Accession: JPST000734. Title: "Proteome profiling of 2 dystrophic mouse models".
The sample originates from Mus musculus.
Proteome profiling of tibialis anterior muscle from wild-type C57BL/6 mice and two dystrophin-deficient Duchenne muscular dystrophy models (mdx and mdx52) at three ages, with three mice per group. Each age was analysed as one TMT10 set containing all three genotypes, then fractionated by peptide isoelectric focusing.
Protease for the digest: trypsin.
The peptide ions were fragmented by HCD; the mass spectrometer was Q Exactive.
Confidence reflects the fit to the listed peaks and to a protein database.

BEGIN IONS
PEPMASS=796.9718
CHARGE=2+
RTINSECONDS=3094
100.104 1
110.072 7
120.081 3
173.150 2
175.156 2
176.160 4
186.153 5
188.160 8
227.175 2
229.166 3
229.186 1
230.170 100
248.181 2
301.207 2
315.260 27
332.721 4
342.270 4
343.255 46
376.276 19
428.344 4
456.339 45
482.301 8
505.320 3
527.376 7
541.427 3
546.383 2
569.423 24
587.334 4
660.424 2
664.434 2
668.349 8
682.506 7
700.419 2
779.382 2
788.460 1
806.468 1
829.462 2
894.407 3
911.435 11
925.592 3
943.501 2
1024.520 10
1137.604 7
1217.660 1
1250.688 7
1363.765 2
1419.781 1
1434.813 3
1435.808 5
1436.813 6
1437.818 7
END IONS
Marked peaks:
376.276	y1 +K(+229.16)
505.320	y2 +E
668.349	y3 +M(+31.99)
911.435	y5 +NE
1024.520	y6 +L
1137.604	y7 +L
1250.688	y8 +L
343.255	b1 +(+229.16)-I
456.339	b2 +L
569.423	b3 +L
682.506	b4 +L
925.592	b6 +NE
1217.660	b8 +M(+31.99)E
779.382	y4-18
894.407	y5-17
315.260	a1
428.344	a2
541.427	a3
788.460	parent-17(2+)
227.175	LL internal
230.170	tag ion
Assignment: (+229.16)-ILLLNEM(+31.99)EK(+229.16) [90%]
Modified residues: a TMT 6/10/11-plex tag on the N-terminus, dioxidation on M7 and a TMT 6/10/11-plex tag on K9 | Formula: C65[13C]8H127N13[15N]2O21S | Theoretical neutral mass: 1591.9261 Da | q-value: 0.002 | Source protein: Glycogen debranching enzyme (Agl, F8VPN4) | Measured neutral mass: 1591.929 Da | Stretches of unproven order: N5-E6